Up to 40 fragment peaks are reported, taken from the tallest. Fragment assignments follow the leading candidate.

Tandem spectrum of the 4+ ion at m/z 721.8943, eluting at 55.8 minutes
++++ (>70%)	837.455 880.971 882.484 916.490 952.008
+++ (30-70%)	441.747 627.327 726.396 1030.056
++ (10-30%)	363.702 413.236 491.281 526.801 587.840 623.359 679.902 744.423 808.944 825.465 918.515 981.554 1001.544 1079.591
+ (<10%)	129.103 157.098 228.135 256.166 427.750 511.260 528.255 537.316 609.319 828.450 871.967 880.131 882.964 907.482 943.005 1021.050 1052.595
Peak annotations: 129.103 [int GV-CO] | 157.098 [int GV] | 228.135 [int GVA] | 256.166 [int VVG] | 537.316 [y9++] | 587.840 [y10++] | 623.359 [y11++] | 679.902 [y12++] | 744.423 [y13++] | 808.944 [y14++] | 828.450 [y15-H2O++] | 837.455 [y15++] | 871.967 [y16-H2O++] | 880.971 [y16++] | 907.482 [y17-H2O++] | 916.490 [y17++] | 943.005 [y18-H2O++] | 952.008 [y18++] | 1001.544 [y19++] | 1021.050 [y20-H2O++] | 1030.056 [y20++] | 1079.591 [y21++]
Assignment: (ac)-GWGVSVVVGVAASGEEIATRPFQLVTGR (confidence 90%)
Modifications: acetylation on the N-terminus | Calculated mass: 2883.5243 Da | Backbone bonds with an ion: 13 of 27 | Protein match: Alcohol dehydrogenase class-3 (ADH5, P11766) | Organism: Homo sapiens | Neutral mass: 2883.548 Da | Stretches of unproven order: G1-V7, R20-R28

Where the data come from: The sample was sourced from Homo sapiens. Proteolytic enzyme: trypsin. Peptide fragmentation: HCD.